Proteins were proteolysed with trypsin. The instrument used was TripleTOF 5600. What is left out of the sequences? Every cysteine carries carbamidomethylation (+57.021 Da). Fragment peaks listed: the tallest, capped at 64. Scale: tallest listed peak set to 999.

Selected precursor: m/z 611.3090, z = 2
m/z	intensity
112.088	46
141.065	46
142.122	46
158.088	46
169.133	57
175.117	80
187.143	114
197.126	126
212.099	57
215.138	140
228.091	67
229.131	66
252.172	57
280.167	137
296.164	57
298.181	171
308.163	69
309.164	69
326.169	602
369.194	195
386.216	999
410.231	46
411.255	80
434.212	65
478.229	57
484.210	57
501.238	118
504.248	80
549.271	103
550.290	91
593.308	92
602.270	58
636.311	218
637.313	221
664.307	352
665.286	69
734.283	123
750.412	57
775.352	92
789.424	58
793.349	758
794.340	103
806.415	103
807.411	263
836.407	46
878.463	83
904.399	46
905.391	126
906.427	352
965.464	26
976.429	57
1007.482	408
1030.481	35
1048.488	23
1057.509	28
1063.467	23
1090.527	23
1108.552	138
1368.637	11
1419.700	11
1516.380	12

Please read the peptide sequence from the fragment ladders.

The 2+ precursor ion, m/z 611.3090, has neutral mass 1220.603 Da.

y series read C-terminus first; origin at water plus a proton (19.018):
y1 175.117: +156.099 = R
y3 386.216: +211.099 = perhaps N + P (order unknown)
y4 501.238: +115.022 = D
y5 664.307: +163.069 = Y
y6 793.349: +129.042 = E
y7 906.427: +113.078 = L/I
y8 1007.482: +101.055 = T
From the last y ion up to MH+: 214.13 = perhaps L/I + T (order unknown)

Here is the b series, read from the N-terminus and starting from a proton (1.007):
b2 215.138: +214.131 = perhaps L/I + T (order unknown)
b? 836.407: +621.269 = a gap that this step does not resolve
The gap from the last b ion to the whole peptide (MH+, less water) is 367.19, which corresponds to a gap that this step does not resolve

The steps fix [214.131]TLEYD[211.099]R, where a mass stands for residues that they leave open. L stands for leucine or isoleucine, which have the same mass.

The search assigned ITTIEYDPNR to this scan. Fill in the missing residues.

IT weighs 214.132, for the gap of 214.131.
PN weighs 211.096, for the gap of 211.099.
Total: 1220.604 Da calculated, 1220.603 Da from the precursor.

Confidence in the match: 99%
Peaks accounted for: Imm-R-NH3 112.09, y1 175.12, a2 187.14, b2-H2O 197.13, b2 215.14, b3-H2O 298.18, y3-NH3 369.19, y3 386.22, b4-H2O 411.26, y4-NH3 484.21, y4 501.24, y8++ 504.25, y5 664.31, y6-H2O 775.35, y6 793.35, b7 836.41, y7 906.43, y8 1007.48, b9-NH3 1030.48, y9-H2O 1090.53